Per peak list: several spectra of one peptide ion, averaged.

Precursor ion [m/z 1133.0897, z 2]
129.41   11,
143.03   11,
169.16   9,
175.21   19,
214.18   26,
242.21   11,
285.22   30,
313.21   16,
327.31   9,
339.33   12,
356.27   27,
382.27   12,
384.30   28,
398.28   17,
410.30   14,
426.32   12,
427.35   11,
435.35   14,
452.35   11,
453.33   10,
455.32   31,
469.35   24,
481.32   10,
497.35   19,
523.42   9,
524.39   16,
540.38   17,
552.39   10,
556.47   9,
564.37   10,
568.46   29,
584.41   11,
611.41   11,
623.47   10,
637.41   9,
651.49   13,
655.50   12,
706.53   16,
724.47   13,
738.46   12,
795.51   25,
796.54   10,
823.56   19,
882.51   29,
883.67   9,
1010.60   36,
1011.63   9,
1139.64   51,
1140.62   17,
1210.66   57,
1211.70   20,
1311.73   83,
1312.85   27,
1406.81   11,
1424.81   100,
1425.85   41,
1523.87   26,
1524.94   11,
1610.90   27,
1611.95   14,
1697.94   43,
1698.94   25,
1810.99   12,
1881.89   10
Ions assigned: 175.21 = y1+ +R; 435.35 = y3+ +FL; 564.37 = y4+ +E; 651.49 = y5+ +S; 738.46 = y6+ +S; 795.51 = y7+ +G; 882.51 = y8+ +S; 1010.60 = y9+ +Q; 1139.64 = y10+ +E; 1210.66 = y11+ +A; 1311.73 = y12+ +T; 1424.81 = y13+ +L; 1523.87 = y14+ +V; 1610.90 = y15+ +S; 1697.94 = y16+ +S; 1810.99 = y17+ +L; 143.03 = b2+ +AA; 214.18 = b3+ +A; 313.21 = b4+ +V; 384.30 = b5+ +A; 455.32 = b6+ +A; 568.46 = b7+ +L; 655.50 = b8+ +S; 1406.81 = y13-H2O+; 637.41 = b8-H2O+; 724.47 = b9-H2O+; 823.56 = b10-H2O+; 285.22 = a4+; 356.27 = a5+; 540.38 = a7+; 796.54 = y7+ isotope; 883.67 = y8+ isotope; 1011.63 = y9+ isotope; 1140.62 = y10+ isotope; 1211.70 = y11+ isotope; 1312.85 = y12+ isotope; 1425.85 = y13+ isotope; 1524.94 = y14+ isotope; 1611.95 = y15+ isotope; 1698.94 = y16+ isotope
Matches:
- AAAVAALSSVLTAEQSGSSEFLR	0.99
PTMs: none | Theoretical neutral mass: 2264.1648 Da | Matched intensity: 78% | Order not shown by the fragments: F21-L22

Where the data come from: The sample derives from Zea mays. These are HCD spectra. Expect fragment mass errors of up to 0.5 m/z.